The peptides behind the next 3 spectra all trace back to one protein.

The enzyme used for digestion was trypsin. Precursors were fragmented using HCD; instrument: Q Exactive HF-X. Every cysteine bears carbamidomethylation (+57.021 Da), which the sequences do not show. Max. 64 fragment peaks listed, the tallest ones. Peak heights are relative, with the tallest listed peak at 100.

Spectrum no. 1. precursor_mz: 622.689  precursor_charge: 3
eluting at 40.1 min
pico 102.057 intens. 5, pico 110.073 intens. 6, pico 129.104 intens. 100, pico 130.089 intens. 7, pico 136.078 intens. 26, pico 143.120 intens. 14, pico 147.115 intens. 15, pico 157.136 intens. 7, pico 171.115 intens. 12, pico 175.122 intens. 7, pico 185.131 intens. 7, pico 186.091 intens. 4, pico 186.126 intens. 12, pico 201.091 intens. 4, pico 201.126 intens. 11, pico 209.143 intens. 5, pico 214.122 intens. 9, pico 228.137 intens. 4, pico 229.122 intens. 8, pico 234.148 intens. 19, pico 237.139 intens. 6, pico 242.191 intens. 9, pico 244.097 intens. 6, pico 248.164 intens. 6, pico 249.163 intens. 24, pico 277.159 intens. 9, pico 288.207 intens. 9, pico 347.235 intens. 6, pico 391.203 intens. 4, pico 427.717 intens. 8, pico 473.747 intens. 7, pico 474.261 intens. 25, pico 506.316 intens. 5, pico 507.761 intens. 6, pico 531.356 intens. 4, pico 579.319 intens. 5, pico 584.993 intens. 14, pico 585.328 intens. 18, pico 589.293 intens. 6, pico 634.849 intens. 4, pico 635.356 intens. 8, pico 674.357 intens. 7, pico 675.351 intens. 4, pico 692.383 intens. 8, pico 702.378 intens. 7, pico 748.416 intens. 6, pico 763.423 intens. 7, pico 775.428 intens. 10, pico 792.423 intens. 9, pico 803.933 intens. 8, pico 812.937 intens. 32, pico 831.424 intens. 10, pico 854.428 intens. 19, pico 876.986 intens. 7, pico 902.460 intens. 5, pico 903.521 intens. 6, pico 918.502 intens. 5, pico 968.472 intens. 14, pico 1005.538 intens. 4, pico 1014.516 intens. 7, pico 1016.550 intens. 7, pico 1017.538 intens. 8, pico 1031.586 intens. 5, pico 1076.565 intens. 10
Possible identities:
1. LKENLTTYKEDALLSK, 99%
Peak annotations:
* 102.057 = imm. E
* 129.104 = y1-H2O
* 130.089 = y1-NH3
* 136.078 = imm. Y
* 147.115 = y1
* 234.148 = y2
* 242.191 = b2
* 347.235 = y3
* 531.356 = y5
* 584.993 = y15+++
* 585.328 = y15+++ isotope
* 634.849 = y11++
* 748.416 = y13++
* 775.428 = y7
* 803.933 = y14-H2O++
* 812.937 = y14++
* 876.986 = y15++
* 903.521 = y8
Probable second peptide in the scan: HVVGLEGANSAEIDPETK, charge 3, m/z 622.65; its peaks: b2 237.139, y2 248.164, y4 474.261, b5 506.316, y5 589.293, b6 635.356, b7 692.383, y6 702.378, b8 763.423, y7 831.424, y8 902.460

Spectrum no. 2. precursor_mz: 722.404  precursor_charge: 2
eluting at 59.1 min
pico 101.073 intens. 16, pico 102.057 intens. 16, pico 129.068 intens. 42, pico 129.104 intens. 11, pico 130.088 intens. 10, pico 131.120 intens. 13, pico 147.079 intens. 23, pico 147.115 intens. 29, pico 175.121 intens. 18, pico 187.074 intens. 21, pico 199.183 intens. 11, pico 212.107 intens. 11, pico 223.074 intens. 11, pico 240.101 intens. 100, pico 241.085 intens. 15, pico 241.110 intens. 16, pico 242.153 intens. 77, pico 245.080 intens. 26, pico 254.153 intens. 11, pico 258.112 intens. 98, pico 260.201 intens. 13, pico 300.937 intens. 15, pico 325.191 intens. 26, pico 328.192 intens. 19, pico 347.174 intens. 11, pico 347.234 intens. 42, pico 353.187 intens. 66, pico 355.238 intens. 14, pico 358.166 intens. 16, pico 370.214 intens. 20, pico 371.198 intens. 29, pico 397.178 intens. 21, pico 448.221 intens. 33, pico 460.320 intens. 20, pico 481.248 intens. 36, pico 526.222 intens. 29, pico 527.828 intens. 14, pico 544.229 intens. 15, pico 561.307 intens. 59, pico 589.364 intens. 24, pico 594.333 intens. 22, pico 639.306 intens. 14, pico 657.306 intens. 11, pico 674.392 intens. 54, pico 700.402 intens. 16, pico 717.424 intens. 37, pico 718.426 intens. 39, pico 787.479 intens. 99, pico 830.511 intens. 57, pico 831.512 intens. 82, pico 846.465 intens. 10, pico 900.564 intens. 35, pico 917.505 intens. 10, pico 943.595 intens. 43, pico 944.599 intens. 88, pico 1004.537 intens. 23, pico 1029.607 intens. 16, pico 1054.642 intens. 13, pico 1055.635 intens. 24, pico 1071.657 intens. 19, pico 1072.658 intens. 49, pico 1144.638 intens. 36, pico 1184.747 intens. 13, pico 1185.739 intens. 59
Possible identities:
1. EGIDEILIITGDR, 90%
Peak annotations:
* 102.057 = a1
* 175.121 = y1
* 187.074 = b2
* 347.174 = y3
* 358.166 = int(IDE)
* 397.178 = b4-H2O
* 448.221 = y4
* 526.222 = b5-H2O
* 544.229 = b5
* 561.307 = y5
* 639.306 = b6-H2O
* 674.392 = y6
* 787.479 = y7
* 900.564 = y8
* 1029.607 = y9
* 1144.638 = y10
Probable second peptide in the scan: EQLQLLQELSLK, charge 2, m/z 721.42; its peaks: y1 147.115, b2 258.112, y2 260.201, y3 347.234, b3 371.198, y4 460.320, y5 589.364, y6 717.424, y7 830.511, y8 943.595, y9 1071.657, y10 1184.747

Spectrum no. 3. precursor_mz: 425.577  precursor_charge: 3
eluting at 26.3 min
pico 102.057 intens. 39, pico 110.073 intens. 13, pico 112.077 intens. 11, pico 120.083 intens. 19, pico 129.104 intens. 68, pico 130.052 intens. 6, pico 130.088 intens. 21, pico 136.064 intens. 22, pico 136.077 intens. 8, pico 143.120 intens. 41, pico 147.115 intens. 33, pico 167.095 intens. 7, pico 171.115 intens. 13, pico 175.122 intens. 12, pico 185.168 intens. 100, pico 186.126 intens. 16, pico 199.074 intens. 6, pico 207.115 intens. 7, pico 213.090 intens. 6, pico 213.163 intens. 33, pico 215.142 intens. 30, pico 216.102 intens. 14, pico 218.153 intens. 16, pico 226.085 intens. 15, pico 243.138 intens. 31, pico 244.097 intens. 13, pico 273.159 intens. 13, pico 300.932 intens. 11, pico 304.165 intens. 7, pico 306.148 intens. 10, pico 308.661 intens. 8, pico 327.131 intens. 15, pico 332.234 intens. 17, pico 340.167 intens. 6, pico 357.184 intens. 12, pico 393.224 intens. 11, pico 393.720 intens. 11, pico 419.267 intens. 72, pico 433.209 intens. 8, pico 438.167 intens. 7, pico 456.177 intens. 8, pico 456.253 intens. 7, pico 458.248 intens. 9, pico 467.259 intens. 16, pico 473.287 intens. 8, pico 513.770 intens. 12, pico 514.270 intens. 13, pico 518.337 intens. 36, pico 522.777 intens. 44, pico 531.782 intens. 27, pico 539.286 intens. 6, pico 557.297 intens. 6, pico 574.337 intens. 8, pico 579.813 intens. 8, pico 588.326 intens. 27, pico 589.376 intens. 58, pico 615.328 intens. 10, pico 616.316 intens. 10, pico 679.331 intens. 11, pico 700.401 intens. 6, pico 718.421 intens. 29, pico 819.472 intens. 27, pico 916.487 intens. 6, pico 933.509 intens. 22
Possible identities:
1. VLENTEAVSGKK, 99%
Peak annotations:
* 102.057 = imm. E
* 129.104 = y1-H2O
* 130.088 = y1-NH3
* 143.120 = int(AV-CO)
* 147.115 = y1
* 171.115 = int(AV)
* 185.168 = a2
* 186.126 = int(GK)
* 213.163 = b2
* 215.142 = int(LE-CO)
* 216.102 = int(NT)
* 226.085 = int(EN-H2O)
* 243.138 = int(LE)
* 244.097 = int(EN)
* 273.159 = int(SGK)
* 332.234 = y3
* 357.184 = int(LEN)
* 419.267 = y4
* 456.253 = b4
* 467.259 = y9++
* 518.337 = y5
* 522.777 = y10-H2O++
* 531.782 = y10++
* 539.286 = b5-H2O
* 557.297 = b5
* 579.813 = y11-NH3++
* 588.326 = y11++
* 589.376 = y6
* 718.421 = y7
* 819.472 = y8
* 916.487 = y9-NH3
* 933.509 = y9

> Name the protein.
DNA polymerase I (polA, A0A1D2LXK9, Brochothrix thermosphacta).

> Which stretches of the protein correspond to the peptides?
EGIDEILIITGDR (125-137), VLENTEAVSGKK (216-227), LKENLTTYKEDALLSK (228-243).

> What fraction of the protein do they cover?
Out of 879 residues, 41; that is 5%.